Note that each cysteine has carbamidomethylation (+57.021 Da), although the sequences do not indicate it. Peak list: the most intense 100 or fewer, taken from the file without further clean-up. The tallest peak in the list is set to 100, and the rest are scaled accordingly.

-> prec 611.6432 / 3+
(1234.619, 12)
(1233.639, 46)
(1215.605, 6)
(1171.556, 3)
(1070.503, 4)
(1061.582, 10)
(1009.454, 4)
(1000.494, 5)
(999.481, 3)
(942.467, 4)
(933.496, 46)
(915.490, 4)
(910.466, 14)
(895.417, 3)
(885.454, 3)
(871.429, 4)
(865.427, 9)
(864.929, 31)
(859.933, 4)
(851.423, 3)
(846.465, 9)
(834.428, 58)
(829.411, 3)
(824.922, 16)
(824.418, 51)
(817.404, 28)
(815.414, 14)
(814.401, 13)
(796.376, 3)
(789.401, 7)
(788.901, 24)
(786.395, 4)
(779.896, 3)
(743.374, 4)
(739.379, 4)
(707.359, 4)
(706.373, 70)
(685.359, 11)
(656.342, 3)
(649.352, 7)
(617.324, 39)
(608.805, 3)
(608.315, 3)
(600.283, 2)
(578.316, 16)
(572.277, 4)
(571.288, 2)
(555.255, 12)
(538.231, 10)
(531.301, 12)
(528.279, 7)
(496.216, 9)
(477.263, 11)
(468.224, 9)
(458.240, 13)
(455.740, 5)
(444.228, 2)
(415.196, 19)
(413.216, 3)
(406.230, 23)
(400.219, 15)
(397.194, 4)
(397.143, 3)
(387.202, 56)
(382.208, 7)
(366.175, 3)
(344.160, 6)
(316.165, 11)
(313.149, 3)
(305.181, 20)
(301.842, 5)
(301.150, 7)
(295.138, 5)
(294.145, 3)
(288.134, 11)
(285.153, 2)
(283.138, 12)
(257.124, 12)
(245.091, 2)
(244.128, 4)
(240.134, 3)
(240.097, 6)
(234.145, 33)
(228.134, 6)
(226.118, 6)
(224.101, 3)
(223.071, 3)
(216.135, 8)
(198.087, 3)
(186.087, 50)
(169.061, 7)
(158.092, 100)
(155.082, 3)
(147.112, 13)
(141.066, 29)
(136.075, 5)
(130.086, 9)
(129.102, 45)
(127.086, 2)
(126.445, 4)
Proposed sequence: NAAN(-nh3)FVGDKVQGATATASK
Estimated confidence: 70%
Precursor neutral mass: 1831.908 Da
Ion assignments: y1-H2O at 129.102, y1-NH3 at 130.086, y1 at 147.112, a2 at 158.092, b2-NH3 at 169.061, b2 at 186.087, y2-H2O at 216.135, int. VQ at 228.134, y2 at 234.145, b3-NH3 at 240.097, int. DK at 244.128, int. N(-nh3)F at 245.091, b3 at 257.124, int. GDK at 301.150, y3 at 305.181, int. N(-nh3)FV at 344.160, int. VGDK at 400.219, y4 at 406.230, int. AN(-nh3)FV at 415.196, y5 at 477.263, y11++ at 531.301, a6 at 572.277, y6 at 578.316, b6 at 600.283, y13-H2O++ at 608.315, y13-NH3++ at 608.805, y13++ at 617.324, y7 at 649.352, y8 at 706.373, y16-H2O++ at 779.896, y16++ at 788.901, y16++ iso1 at 789.401, y17-H2O++ at 815.414, y9-NH3 at 817.404, y17++ at 824.418, y17++ iso1 at 824.922, y9 at 834.428, y18-NH3++ at 851.423, y18++ at 859.933, y10-H2O at 915.490, y10 at 933.496, b10 at 999.481, y11 at 1061.582, y13 at 1233.639

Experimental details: Sample species: Sordaria macrospora. Conditions of this sample: strain: R19027 (wild type); genotype: wild type; genome: PRJNA391581; material: mycelium; time: 7 days; medium: BMM liquid medium; method: trypsin digestion, pH 8. Protease: trypsin.